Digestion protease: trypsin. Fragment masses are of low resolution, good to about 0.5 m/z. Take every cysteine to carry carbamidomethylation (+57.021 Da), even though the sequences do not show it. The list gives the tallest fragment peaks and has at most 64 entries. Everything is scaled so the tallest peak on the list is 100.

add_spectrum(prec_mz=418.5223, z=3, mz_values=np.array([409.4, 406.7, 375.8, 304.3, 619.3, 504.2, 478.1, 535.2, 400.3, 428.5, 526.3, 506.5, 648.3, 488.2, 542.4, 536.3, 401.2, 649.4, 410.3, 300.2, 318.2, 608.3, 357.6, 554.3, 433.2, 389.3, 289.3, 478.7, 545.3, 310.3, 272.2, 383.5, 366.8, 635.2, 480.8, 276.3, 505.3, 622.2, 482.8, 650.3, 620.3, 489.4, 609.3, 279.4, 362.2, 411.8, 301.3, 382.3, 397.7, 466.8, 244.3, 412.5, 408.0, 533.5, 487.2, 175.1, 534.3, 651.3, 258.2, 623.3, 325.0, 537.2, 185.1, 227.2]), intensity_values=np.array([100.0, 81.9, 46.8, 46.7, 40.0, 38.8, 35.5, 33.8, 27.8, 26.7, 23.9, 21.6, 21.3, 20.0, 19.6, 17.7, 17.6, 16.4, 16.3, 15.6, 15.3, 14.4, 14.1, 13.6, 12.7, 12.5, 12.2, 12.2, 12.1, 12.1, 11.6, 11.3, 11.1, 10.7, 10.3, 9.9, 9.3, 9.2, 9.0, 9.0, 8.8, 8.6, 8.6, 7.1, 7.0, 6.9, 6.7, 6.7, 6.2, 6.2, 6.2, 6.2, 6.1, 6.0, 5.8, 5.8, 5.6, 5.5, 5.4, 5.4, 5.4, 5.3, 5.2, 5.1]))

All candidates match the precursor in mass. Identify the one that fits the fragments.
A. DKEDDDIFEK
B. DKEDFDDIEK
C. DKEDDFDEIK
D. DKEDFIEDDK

B. Per candidate, the matched b and y ions number 9 for A, 14 for B, 10 for C and 10 for D.

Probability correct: 0.99
Labelled peaks: 375.8 [b6(2+)]; 619.3 [y5]; 504.2 [y4]; 488.2 [b4]; 318.2 [b5(2+)]; 554.3 [b9(2+)]; 433.2 [b7(2+)]; 389.3 [y3]; 310.3 [y5(2+)]; 635.2 [b5]; 276.3 [y2]; 505.3 [y4 isotope]; 620.3 [y5 isotope]; 489.4 [b4 isotope]; 487.2 [y4-17]; 258.2 [y2-18]